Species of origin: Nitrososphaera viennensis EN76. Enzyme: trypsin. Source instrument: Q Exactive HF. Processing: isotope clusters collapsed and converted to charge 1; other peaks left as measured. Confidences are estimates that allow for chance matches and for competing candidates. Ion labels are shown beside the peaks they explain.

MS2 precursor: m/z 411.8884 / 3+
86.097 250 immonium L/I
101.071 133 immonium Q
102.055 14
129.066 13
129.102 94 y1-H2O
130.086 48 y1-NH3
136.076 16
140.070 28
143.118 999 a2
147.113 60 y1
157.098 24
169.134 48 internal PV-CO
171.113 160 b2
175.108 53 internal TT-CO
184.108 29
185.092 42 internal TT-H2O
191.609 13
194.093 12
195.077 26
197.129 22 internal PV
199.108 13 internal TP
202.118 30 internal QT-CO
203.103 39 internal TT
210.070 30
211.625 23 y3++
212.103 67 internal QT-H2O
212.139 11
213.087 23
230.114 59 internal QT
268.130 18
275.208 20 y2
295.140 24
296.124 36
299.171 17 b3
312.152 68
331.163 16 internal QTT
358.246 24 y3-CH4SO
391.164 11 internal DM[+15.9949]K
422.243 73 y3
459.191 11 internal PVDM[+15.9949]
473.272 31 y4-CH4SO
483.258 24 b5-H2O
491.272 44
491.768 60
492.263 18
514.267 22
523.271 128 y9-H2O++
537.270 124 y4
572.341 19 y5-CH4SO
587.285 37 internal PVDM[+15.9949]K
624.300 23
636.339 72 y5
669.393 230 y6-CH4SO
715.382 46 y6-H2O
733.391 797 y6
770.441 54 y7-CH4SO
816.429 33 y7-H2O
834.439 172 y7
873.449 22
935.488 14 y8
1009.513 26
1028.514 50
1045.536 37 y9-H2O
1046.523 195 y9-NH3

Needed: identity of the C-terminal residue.
Residue: lysine (K).

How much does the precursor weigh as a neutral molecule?
1232.643 Da, calculated as (m/z − 1.00728) × 3.

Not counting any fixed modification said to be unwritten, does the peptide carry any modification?
Yes, it bears oxidation on M9.

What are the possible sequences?
GIQTTPVDM[+15.9949]KK - 99%